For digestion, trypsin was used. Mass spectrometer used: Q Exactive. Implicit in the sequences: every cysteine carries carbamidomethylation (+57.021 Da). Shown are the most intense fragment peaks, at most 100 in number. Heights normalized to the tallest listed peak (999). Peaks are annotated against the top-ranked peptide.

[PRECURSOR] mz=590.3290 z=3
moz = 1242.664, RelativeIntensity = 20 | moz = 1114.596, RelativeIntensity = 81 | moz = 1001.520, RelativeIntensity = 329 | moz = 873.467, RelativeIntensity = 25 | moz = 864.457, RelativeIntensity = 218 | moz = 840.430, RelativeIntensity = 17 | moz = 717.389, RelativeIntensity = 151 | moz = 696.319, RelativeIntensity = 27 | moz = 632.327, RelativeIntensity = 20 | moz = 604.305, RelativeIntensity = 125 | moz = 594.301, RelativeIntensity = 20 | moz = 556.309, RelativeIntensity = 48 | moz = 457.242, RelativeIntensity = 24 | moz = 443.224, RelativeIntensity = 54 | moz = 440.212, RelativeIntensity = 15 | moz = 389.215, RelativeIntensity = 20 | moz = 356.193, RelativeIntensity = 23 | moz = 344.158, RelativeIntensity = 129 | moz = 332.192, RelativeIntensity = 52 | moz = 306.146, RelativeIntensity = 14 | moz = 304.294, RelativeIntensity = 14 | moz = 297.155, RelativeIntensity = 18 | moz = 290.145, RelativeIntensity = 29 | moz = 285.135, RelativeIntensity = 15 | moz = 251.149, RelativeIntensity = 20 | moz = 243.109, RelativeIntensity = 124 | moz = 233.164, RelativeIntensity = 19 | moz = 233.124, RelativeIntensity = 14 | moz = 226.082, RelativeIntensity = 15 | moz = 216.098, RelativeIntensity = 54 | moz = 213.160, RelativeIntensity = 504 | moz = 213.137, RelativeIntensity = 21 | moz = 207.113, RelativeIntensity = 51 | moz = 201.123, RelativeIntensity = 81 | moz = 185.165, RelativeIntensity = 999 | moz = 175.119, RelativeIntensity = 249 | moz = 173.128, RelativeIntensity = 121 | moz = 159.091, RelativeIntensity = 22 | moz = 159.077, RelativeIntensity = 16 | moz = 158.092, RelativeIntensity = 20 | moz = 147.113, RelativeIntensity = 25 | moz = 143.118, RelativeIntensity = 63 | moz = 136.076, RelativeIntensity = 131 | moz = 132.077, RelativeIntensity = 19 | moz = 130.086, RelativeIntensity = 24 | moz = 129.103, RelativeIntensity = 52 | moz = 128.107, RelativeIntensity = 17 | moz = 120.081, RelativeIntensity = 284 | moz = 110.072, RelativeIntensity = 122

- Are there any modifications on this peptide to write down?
  Negative.

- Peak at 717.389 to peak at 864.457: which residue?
  Gap 147.068: phenylalanine (F), residue mass 147.068.

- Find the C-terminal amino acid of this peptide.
  Residue: arginine (R).

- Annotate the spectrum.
  175.119 is y1 +R, 290.145 is y2 +D, 389.215 is y3 +V, 604.305 is y5 +SQ, 717.389 is y6 +L, 864.457 is y7 +F, 1001.520 is y8 +H, 1114.596 is y9 +L, 1242.664 is y10 +Q, 213.160 is b2 +VL, 158.092 is y1-NH3, 185.165 is a2, 173.128 is VT-CO internal, 201.123 is VT internal, 216.098 is TN internal, 243.109 is NQ internal, 251.149 is LH internal, 285.135 is HF internal, 344.158 is TNQ internal, 356.193 is NQL internal, 443.224 is VTNQ internal, 457.242 is TNQL internal, 110.072 is imm(H), 120.081 is imm(F)

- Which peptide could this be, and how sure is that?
  VLVTNQLHFLSQVDR (secure)

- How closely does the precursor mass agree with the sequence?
  Calculated m/z 590.3283 implies an error of +1.1 ppm.

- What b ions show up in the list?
  b2.